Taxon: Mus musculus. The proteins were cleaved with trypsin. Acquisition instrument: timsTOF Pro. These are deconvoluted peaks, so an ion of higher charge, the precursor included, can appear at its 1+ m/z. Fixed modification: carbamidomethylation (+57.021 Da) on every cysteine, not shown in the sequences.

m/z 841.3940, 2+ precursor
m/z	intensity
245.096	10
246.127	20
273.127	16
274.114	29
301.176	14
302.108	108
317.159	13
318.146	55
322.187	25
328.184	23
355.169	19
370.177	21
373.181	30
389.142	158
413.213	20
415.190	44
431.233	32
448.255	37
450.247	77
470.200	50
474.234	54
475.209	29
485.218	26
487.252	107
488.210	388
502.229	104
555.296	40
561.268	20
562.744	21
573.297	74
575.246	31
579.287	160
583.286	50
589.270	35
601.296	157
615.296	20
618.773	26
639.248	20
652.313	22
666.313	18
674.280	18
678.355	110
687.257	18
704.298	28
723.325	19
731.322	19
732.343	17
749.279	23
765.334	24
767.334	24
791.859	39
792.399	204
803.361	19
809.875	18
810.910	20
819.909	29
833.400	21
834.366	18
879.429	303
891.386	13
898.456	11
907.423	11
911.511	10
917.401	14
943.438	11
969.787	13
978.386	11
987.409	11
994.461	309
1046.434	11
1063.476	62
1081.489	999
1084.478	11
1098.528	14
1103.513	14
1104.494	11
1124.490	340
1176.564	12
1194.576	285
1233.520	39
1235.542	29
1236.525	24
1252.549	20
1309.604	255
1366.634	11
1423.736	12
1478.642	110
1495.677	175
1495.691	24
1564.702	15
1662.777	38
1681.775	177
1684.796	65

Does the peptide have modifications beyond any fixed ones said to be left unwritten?
No, nothing to report.

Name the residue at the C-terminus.
The residue is arginine (R).

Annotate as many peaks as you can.
- y2, 322.187
- y3, 450.247
- y4, 579.287
- y5, 678.355
- y6, 792.399
- y7, 879.429
- y8, 994.461
- y9, 1081.489
- y10, 1194.576
- y11, 1309.604
- y12, 1495.677
- y13 2+, 791.859
- b3, 373.181
- b4, 488.210
- b5, 601.296
- b7, 803.361
- b10, 1103.513
- y4-H2O, 561.268
- y9-H2O, 1063.476
- y10-H2O, 1176.564
- y10-NH3 2+, 589.270
- y12-NH3, 1478.642
- y13-H2O, 1564.702
- b4-H2O, 470.200
- b5-H2O, 583.286
- b9-NH3, 987.409
- precursor, 1681.775
- internal SWD, 389.142
- internal SWDI, 502.229

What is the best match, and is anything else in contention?
VSWDISDSNVEQFR (near certain)

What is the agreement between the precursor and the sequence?
Calculation gives m/z 841.3945, hence an error of -0.5 ppm.

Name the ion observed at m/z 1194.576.
What appears at m/z 1194.576 is y10, namely the last 10 residues (ISDSNVEQFR), charge 1+.